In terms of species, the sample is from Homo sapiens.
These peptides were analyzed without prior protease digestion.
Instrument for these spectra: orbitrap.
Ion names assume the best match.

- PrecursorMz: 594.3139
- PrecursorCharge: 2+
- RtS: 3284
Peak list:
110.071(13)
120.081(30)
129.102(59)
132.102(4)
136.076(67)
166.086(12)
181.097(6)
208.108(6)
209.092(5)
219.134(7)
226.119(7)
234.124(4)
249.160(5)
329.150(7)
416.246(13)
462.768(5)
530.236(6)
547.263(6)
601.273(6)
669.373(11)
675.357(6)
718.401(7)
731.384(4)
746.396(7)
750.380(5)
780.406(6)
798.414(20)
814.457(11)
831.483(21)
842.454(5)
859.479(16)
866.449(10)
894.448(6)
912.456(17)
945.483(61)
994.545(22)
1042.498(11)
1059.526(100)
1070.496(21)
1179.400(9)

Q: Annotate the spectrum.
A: {"166.086": "y1 +F", "329.150": "y2 +Y", "669.373": "y5 +RAL", "798.414": "y6 +E", "945.483": "y7 +F", "1059.526": "y8 +N", "675.357": "b5", "746.396": "b6 +A", "859.479": "b7 +L", "780.406": "y6-H2O", "1042.498": "y8-NH3", "226.119": "b2-NH3", "842.454": "b7-NH3", "718.401": "a6", "831.483": "a7", "547.263": "int NFER", "120.081": "immonium F", "136.076": "immonium Y"}

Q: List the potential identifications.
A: KNFERALYF (99%)

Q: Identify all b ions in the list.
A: b5, b6 and b7.